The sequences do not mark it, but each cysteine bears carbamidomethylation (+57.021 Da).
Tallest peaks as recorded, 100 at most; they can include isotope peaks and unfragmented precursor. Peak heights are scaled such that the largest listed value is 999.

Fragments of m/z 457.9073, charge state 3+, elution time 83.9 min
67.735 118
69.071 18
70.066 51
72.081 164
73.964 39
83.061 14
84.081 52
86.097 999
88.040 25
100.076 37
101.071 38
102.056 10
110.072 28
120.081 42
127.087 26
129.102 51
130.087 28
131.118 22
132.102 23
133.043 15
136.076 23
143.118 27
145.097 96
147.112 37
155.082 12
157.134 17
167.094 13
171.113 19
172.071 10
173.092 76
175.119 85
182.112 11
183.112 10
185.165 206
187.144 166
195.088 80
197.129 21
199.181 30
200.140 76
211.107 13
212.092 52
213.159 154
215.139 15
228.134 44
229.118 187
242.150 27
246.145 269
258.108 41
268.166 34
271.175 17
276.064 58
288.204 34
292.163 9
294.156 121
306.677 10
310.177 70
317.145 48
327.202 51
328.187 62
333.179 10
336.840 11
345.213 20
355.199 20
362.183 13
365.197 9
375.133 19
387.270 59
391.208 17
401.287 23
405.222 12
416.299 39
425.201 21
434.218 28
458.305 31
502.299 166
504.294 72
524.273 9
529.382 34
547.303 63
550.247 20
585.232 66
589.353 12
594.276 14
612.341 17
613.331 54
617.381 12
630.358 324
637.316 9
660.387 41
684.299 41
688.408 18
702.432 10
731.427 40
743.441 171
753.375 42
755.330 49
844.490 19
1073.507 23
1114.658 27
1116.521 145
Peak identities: 147.112 y1 +K, 310.177 y2 +Y, 425.201 y3 +D, 585.232 y4 +C, 684.299 y5 +V, 755.330 y6 +A, 195.088 b2 +GH, 294.156 b3 +V, 391.208 b4 +P, 504.294 b5 +L, 617.381 b6 +L, 688.408 b7 +A, 129.102 y1-H2O, 130.087 y1-NH3, 292.163 y2-H2O, 167.094 a2, 375.133 internal VCD, 70.066 immonium P, 72.081 immonium V, 84.081 immonium K-NH3, 86.097 immonium L/I, 88.040 immonium D, 110.072 immonium H, 133.043 immonium C(cam), 136.076 immonium Y
Call: GHVPLLAVCDYK
Probability: 99%
Modified residues: only the fixed ones; Molecular formula: C62H98N16O17S; Theoretical neutral mass: 1370.7017 Da; Precursor error: -1.2 ppm; Explained intensity: 35%; Backbone bonds with an ion: 10 of 11; Order not fixed by the main ion series: G1-H2
Another precursor seems to contribute: ATIQDVLR (2+, m/z 458.27): 173.092 b2, 175.119 y1, 288.204 y2, 387.270 y3, 502.299 y4, 630.358 y5, 743.441 y6, 844.490 y7

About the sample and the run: Sample source (organism): Rattus norvegicus. Digest: trypsin. The measurements were made on Q Exactive.